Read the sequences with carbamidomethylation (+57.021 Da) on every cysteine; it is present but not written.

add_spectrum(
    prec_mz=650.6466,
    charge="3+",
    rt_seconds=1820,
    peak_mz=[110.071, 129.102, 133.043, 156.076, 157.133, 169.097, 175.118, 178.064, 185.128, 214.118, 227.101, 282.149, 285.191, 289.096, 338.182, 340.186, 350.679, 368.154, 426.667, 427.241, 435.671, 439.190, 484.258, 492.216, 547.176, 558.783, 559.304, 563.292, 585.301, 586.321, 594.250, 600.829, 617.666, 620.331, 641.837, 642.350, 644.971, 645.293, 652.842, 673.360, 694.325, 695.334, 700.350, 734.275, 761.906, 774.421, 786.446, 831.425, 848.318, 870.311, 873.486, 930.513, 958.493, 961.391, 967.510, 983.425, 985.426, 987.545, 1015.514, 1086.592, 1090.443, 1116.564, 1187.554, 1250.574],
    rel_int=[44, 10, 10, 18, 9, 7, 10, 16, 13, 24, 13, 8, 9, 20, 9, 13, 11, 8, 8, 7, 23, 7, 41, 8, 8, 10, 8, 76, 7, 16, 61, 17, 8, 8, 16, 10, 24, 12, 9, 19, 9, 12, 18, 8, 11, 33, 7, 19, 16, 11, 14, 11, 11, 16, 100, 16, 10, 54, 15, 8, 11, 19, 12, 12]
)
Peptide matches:
- CQEEVSHIPAVHPGSFR 0.99
Modified residues: only the fixed ones
Chemical formula: C84H128N26O26S
Precursor mass error: -1.7 ppm
Share of listed intensity explained: 44%
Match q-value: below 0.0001
Source protein: HLA class II histocompatibility antigen gamma chain (CD74, P04233)
Position in protein: 213-229
Protein's organism: Homo sapiens
Neutral mass: 1948.918 Da
Annotation: 110.071 imm(H), 133.043 a(1), 169.097 PA internal, 175.118 y(1), 282.149 y(5)^2+, 289.096 b(2), 338.182 SHI internal, 350.679 y(6)^2+, 426.667 b(7)-H2O^2+, 435.671 b(7)^2+, 484.258 y(9)^2+, 492.216 b(8)^2+, 547.176 b(4), 563.292 y(5), 644.971 parent-NH3^3+, 652.842 y(12)^2+, 694.325 b(12)^2+, 700.350 y(6), 831.425 y(15)^2+, 967.510 y(9), 983.425 b(8), 1250.574 b(11)

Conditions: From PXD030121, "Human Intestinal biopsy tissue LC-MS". The sample was prepared from Homo sapiens. Experimental condition: material: colon biopsy tissue; clinical group: severe ulcerative colitis; treatment: none (no infliximab history). Enzyme: trypsin. Acquisition: HCD on Orbitrap Exploris 480.